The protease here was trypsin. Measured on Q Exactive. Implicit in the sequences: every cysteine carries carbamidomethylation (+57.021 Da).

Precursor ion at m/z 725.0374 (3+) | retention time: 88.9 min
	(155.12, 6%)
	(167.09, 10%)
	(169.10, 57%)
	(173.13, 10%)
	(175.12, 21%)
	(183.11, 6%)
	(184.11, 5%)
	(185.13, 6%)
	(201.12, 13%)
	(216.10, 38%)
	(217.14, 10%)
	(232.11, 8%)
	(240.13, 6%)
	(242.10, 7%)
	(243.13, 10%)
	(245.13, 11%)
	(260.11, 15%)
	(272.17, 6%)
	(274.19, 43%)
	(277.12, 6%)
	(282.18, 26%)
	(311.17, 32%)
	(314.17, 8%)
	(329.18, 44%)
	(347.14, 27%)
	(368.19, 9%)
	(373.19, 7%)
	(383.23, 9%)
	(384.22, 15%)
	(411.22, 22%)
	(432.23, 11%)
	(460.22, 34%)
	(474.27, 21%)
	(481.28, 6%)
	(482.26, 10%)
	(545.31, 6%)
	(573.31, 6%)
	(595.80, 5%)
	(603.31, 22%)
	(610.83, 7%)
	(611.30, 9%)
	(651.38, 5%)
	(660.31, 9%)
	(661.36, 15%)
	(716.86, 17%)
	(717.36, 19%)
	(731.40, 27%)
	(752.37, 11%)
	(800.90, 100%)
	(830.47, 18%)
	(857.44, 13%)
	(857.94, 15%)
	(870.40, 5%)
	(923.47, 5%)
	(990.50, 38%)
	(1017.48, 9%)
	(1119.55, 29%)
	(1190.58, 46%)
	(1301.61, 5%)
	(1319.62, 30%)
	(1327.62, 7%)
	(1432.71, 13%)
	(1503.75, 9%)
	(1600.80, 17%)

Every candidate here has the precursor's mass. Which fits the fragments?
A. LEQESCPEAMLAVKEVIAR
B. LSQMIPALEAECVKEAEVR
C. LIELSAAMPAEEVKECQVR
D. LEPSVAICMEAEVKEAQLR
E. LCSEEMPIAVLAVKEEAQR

B. Matched b and y ions by option: 2 for A, 23 for B, 2 for C, 2 for D and 1 for E.

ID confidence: 99%
Peak annotations: 169.10 (PA internal) | 173.13 (a2) | 175.12 (y1) | 183.11 (b2-H2O) | 185.13 (AL internal) | 201.12 (b2) | 216.10 (SQ internal) | 217.14 (MI-CO internal) | 232.11 (QM-CO internal) | 243.13 (LE internal) | 245.13 (MI internal) | 260.11 (QM internal) | 274.19 (y2) | 282.18 (IPA internal) | 311.17 (b3-H2O) | 314.17 (ALE internal) | 329.18 (b3) | 347.14 (SQM internal) | 373.19 (QMI internal) | 411.22 (PALE internal) | 432.23 (a4) | 460.22 (b4) | 474.27 (y4) | 482.26 (PALEA internal) | 545.31 (a5) | 573.31 (b5) | 595.80 (y10 2+) | 603.31 (y5) | 611.30 (PALEAE internal) | 660.31 (y11 2+) | 716.86 (y12 2+) | 717.36 (y12 2+ isotope) | 731.40 (y6) | 752.37 (y13 2+) | 800.90 (y14 2+) | 830.47 (y7) | 857.44 (y15 2+) | 857.94 (y15 2+ isotope) | 990.50 (y8) | 1119.55 (y9) | 1190.58 (y10) | 1301.61 (y11-H2O) | 1319.62 (y11) | 1432.71 (y12) | 1503.75 (y13) | 1600.80 (y14)